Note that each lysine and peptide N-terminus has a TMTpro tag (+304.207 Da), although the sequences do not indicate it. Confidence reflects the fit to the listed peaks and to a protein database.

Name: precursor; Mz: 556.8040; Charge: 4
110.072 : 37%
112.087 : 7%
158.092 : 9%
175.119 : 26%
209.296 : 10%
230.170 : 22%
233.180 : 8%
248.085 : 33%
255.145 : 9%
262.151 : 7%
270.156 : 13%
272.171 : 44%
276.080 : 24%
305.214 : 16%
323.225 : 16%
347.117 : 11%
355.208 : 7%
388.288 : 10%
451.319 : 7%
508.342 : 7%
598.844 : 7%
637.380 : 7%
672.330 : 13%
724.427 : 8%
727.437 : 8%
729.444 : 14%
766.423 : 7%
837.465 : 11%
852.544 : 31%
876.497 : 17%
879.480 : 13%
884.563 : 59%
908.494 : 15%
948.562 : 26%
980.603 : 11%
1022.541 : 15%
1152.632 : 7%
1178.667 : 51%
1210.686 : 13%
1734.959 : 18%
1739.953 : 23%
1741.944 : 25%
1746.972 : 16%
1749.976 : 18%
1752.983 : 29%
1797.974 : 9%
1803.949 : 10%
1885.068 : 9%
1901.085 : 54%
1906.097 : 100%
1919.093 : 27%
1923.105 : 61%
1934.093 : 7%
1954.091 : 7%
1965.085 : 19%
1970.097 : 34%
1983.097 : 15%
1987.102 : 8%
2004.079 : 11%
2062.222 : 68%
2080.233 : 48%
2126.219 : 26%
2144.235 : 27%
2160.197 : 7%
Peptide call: KDQES(+79.97)PKM(+15.99)PR
Estimated probability: 98%
Modified residues: phosphorylation on S5 and oxidation on M8
Formula: C74[13C]21H162N19[15N]6O30PS
Calculated monoisotopic mass: 2223.1904 Da
Precursor mass error: -1.6 ppm
Intensity explained: 22%
Bond coverage: 5 of 9
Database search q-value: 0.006
From protein: Phosphatidylinositol 3,4,5-trisphosphate 5-phosphatase 1 (INPP5D, Q92835)
Position in protein: 1035-1044
Taxon: Homo sapiens
Order not shown by the fragments: K1-D2, E4-S5, P6-M8
Marked peaks: {"y1": 175.12, "y2": 272.17, "y5": 948.56, "b2": 852.54, "b3": 980.60, "y1-NH3": 158.09, "y2-NH3": 255.15, "y3-CH4SO": 355.21, "y5-CH4SO": 884.56, "b5-H3PO4": 1178.67, "immonium R-NH3": 112.09, "intact tag": 305.21}

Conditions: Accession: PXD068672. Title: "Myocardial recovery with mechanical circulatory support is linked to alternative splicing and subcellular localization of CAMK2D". Species sampled: Homo sapiens. Conditions of this sample: material: left ventricular myocardium. The proteins underwent trypsin digestion. Instrument for these spectra: Q Exactive HF-X. Multiply charged fragments may be listed at their singly charged m/z, since the data were charge-deconvoluted.